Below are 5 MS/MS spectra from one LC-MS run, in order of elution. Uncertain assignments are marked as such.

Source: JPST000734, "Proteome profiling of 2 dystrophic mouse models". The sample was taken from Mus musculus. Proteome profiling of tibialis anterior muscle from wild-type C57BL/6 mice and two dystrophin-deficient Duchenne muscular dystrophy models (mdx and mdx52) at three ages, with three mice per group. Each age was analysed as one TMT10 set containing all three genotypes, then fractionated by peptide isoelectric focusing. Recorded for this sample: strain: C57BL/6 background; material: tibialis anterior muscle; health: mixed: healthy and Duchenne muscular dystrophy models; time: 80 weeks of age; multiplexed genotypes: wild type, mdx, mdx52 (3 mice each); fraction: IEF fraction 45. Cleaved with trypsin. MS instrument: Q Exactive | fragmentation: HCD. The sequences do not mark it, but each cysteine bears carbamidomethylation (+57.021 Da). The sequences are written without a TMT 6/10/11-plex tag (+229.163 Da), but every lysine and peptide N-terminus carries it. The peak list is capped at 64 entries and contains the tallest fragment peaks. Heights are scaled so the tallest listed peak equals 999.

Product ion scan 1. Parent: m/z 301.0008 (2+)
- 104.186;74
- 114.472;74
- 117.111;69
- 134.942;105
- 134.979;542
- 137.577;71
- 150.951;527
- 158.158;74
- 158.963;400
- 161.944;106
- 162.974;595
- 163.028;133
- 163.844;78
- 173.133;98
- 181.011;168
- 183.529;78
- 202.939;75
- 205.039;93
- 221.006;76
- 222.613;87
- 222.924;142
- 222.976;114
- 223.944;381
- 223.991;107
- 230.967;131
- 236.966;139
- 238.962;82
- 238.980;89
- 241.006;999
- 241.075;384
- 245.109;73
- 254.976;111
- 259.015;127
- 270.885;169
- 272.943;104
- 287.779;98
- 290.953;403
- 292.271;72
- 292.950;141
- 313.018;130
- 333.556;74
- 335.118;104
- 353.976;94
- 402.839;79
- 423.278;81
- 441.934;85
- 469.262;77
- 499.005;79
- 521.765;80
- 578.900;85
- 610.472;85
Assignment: unknown

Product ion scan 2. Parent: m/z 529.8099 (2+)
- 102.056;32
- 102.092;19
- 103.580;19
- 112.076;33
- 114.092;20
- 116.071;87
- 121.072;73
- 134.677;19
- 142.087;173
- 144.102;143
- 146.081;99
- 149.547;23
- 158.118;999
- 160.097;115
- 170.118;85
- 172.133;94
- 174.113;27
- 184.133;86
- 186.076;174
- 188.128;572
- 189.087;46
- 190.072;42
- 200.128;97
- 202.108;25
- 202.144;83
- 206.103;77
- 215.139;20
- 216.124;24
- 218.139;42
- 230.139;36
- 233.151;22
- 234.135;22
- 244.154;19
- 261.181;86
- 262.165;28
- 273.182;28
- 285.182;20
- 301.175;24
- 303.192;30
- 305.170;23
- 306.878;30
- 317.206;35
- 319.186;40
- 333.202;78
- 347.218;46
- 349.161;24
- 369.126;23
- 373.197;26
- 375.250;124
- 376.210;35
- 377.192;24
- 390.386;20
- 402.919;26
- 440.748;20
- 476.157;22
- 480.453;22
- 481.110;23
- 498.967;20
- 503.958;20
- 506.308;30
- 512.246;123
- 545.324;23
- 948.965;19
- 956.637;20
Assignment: unassigned

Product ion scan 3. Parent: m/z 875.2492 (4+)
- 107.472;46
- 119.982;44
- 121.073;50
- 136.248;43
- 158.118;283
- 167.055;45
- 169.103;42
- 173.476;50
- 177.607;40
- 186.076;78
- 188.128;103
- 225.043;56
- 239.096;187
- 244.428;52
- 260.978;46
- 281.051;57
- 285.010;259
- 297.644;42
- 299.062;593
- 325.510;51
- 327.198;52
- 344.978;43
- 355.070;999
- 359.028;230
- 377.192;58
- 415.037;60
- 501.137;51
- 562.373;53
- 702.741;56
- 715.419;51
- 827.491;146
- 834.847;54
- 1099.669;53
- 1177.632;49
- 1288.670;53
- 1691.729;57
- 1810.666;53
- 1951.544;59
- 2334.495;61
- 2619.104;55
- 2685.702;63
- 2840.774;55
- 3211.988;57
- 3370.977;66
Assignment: no peptide assigned

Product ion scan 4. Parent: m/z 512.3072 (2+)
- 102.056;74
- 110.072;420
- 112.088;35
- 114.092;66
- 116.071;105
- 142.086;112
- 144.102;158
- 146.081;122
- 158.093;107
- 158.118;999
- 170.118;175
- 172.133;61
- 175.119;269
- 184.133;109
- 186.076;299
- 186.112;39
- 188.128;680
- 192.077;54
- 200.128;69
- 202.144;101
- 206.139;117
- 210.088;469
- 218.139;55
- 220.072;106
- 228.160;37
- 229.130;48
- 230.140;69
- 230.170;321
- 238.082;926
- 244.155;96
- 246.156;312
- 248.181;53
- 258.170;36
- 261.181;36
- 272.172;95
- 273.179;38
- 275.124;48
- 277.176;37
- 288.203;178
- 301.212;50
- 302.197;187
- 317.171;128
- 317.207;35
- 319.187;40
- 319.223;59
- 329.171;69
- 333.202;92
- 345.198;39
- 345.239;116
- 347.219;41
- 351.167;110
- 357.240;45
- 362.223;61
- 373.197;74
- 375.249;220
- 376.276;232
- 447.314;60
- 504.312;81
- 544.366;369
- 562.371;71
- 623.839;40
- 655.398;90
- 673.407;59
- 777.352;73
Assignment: not identified

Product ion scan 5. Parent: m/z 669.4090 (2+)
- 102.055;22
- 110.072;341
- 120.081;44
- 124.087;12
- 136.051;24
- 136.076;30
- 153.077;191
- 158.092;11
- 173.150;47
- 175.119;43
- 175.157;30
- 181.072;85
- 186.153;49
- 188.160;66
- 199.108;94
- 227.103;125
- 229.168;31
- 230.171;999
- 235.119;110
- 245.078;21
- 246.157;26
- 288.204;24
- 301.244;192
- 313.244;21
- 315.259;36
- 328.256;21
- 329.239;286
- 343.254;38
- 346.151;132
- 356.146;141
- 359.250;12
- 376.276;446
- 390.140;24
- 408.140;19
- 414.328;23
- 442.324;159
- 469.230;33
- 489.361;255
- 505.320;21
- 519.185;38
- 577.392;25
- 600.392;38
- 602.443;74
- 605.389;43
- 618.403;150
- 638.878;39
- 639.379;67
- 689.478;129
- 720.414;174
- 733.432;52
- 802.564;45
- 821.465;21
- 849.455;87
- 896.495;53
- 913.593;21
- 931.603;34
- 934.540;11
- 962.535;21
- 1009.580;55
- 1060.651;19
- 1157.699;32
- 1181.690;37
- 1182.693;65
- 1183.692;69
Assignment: YLVDEIK (less likely, 20%) / VYVEELK (less likely, 10%)
What each peak is (top candidate): imm(E) 102.055 | imm(Y) 136.076 | intact tag 230.171 | y1-NH3 359.250 | y1 376.276 | y2 489.361 | a3 577.392 | y3-H2O 600.392 | b3 605.389 | y3 618.403 | b4 720.414 | y4 733.432 | a5 821.465 | b5 849.455 | a6 934.540 | b6 962.535